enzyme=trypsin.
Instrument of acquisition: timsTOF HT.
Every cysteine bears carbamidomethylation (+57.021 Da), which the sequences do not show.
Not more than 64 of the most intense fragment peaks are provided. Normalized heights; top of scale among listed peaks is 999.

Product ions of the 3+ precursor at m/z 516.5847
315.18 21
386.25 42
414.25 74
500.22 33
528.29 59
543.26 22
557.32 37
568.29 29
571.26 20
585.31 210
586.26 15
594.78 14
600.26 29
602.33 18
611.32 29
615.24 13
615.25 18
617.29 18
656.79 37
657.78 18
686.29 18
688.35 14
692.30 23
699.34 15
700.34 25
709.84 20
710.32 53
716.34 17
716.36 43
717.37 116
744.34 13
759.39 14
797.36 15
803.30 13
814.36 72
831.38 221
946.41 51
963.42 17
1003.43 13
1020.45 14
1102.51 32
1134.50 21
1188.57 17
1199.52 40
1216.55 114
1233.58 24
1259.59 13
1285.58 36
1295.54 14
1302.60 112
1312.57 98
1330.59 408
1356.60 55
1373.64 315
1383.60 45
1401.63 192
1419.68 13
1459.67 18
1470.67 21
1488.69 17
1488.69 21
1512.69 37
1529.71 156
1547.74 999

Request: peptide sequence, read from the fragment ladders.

The precursor appears at m/z 516.5847 with charge 3+; its neutral mass is 1546.732 Da.

y fragments, read from the C-terminus, starting with one water and one proton (19.018):
y 602.33: +583.31 = an unread stretch
y 717.37: +115.04 = D
y 963.42: +246.05 = possibly D + M
y 1020.45: +57.03 = G
y 1134.50: +114.05 = N
y 1233.58: +99.08 = V
Step from the last y ion to MH+: 314.16 = possibly K + W

The b series goes from the N-terminus, and its starting value is a proton (1.007):
b 315.18: +314.17 = possibly K + W
b 414.25: +99.07 = V
b 528.29: +114.04 = N
b 585.31: +57.02 = G
b 716.34: +131.03 = M
b 831.38: +115.04 = D
b 946.41: +115.03 = D
b 1102.51: +156.10 = R
b 1216.55: +114.04 = N
b 1330.59: +114.04 = N
b 1401.63: +71.04 = A
From the last b ion to the whole peptide (MH+, less water): 128.10 = K

That gives <gap 314.17>VNGMDDRNNAK; these steps do not settle the rest.

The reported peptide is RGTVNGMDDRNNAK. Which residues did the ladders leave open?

Gap 314.17 -> RGT (314.170)
Its calculated mass is 1546.727 Da, and the precursor gives 1546.732.

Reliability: confident
Identified fragments: y5+ (602.33), y6+ (717.37), y8+ (963.42), y9+ (1020.45), y10+ (1134.50), y11+ (1233.58), y11++ (617.29), b3+ (315.18), b4+ (414.25), b5+ (528.29), b6+ (585.31), b7+ (716.34), b8+ (831.38), b9+ (946.41), b10+ (1102.51), b11+ (1216.55), b12+ (1330.59), b13+ (1401.63), y6-NH3+ (700.34), y9-NH3+ (1003.43), y13-H2O+ (1373.64), b6-NH3+ (568.29), b8-NH3+ (814.36), b11-NH3+ (1199.52), b11-NH3++ (600.26), b12-H2O+ (1312.57), b12-H2O++ (656.79), a4+ (386.25), a6+ (557.32), a12+ (1302.60), prec+ (1547.74), int. DRNN (500.22)